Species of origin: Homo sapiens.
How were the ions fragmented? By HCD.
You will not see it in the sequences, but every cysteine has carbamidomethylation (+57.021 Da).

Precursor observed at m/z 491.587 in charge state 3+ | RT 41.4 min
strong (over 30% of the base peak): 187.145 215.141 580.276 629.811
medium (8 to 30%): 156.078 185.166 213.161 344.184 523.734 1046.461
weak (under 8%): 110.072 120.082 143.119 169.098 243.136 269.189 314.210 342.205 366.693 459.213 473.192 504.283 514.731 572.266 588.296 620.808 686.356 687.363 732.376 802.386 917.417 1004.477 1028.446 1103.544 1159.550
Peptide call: TLVIEDDVRFEH (99%)
PTMs: none
Molecular formula: C65H101N17O22
Protein match: Procollagen galactosyltransferase 2 (COLGALT2, Q8IYK4)
Observed mass: 1471.739 Da
Residues the ladder does not order: R9-E11
Peak identities: 110.072: immonium H, 120.082: immonium F, 156.078: y1+, 185.166: internal LV-CO, 187.145: a2+, 213.161: internal LV, 215.141: b2+, 243.136: internal IE, 314.210: b3+, 342.205: internal VIE, 344.184: y5++, 459.213: y7++, 473.192: internal IEDD, 514.731: y8-H2O++, 523.734: y8++, 580.276: y9++, 588.296: y4+, 620.808: y10-H2O++, 629.811: y10++, 686.356: y11++, 687.363: y5+, 802.386: y6+, 917.417: y7+, 1028.446: y8-H2O+, 1046.461: y8+, 1159.550: y9+